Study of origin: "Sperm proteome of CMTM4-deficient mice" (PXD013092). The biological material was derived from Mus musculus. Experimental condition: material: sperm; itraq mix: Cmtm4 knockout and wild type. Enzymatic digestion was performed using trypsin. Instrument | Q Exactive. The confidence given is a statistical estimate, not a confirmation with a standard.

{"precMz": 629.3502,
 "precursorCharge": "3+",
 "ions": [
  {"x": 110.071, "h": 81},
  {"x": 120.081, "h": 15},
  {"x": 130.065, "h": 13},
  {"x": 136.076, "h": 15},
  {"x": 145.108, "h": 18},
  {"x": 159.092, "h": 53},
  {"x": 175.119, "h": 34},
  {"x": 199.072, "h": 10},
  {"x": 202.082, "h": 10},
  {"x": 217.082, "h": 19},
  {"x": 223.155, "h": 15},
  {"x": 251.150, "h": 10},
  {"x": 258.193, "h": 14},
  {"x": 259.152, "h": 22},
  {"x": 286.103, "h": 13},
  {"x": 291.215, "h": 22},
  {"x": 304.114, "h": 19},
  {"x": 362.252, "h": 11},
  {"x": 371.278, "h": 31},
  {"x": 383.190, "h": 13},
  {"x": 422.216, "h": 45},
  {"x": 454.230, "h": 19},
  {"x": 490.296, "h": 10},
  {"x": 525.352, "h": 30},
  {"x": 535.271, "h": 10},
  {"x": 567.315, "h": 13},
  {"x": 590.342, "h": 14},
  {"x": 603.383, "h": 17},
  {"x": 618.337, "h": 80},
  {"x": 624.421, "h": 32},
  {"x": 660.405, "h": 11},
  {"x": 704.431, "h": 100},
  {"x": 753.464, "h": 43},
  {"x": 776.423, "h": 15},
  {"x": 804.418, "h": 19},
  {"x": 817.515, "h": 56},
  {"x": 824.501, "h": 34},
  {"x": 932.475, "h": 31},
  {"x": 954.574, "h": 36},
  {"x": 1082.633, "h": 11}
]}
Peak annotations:
- y1, 175.12
- y4, 490.30
- y5, 603.38
- y6, 704.43
- y7, 817.52
- y8, 954.57
- y9, 1082.63
- b1, 259.15
- b2, 422.22
- b4, 618.34
- b5, 804.42
- b6, 932.48
- b7++, 535.27
- a4, 590.34
- a5, 776.42
- internal-HI-CO, 223.16
- internal-HI, 251.15
- imm H, 110.07
- imm Y, 136.08
- imm W, 159.09
- tag ion, 145.11
Top candidate: (+144.10)-NYPVWQHITLTTLR
How sure: confident
Molecular formula: C85[13C]3H136N23[15N]O22
Theoretical neutral mass: 1885.0332 Da
Precursor error: -2.3 ppm
Matched intensity: 65%
Bond coverage: 10 of 13
Protein: Leucine--tRNA ligase, cytoplasmic (Lars1, Q8BMJ2)
Species: Mus musculus
Residues the ladder does not order: P3-V4, T11-L13